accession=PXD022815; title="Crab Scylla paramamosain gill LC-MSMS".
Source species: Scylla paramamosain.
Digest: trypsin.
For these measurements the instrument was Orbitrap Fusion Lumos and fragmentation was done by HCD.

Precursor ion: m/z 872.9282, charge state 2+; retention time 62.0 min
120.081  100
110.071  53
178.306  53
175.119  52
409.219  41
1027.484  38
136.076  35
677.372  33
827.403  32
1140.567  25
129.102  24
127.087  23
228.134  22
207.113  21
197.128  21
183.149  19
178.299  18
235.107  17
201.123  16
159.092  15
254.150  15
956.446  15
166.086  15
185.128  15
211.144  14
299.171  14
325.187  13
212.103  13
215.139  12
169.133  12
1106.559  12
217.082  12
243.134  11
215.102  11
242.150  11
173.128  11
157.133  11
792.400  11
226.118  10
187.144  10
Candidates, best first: {"AGFTDLLAEGFVDSFR": "highly likely, 90%"}
Formula: C80H117N19O25
Precursor mass error: -2.8 ppm
Share of listed intensity explained: 33%
Cleavages seen: 6 of 15
Source protein: DNA repair nuclease/redox regulator APEX1 (O3P69_013160, A0AAW0U3I9)
Neutral mass: 1743.842 Da
Order not fixed by the main ion series: A1-L6, G10-D13, S14-F15
Ion assignments:
120.081  100 <imm(F)>
110.071  53 <unassigned>
178.306  53 <unassigned>
175.119  52 <y1>
409.219  41 <y3>
1027.484  38 <y9>
136.076  35 <unassigned>
677.372  33 <unassigned>
827.403  32 <y7>
1140.567  25 <y10>
129.102  24 <unassigned>
127.087  23 <unassigned>
228.134  22 <unassigned>
207.113  21 <unassigned>
197.128  21 <unassigned>
183.149  19 <unassigned>
178.299  18 <unassigned>
235.107  17 <unassigned>
201.123  16 <unassigned>
159.092  15 <unassigned>
254.150  15 <unassigned>
956.446  15 <y8>
166.086  15 <unassigned>
185.128  15 <unassigned>
211.144  14 <unassigned>
299.171  14 <unassigned>
325.187  13 <unassigned>
212.103  13 <unassigned>
215.139  12 <unassigned>
169.133  12 <unassigned>
1106.559  12 <unassigned>
217.082  12 <unassigned>
243.134  11 <unassigned>
215.102  11 <unassigned>
242.150  11 <unassigned>
173.128  11 <unassigned>
157.133  11 <unassigned>
792.400  11 <unassigned>
226.118  10 <unassigned>
187.144  10 <unassigned>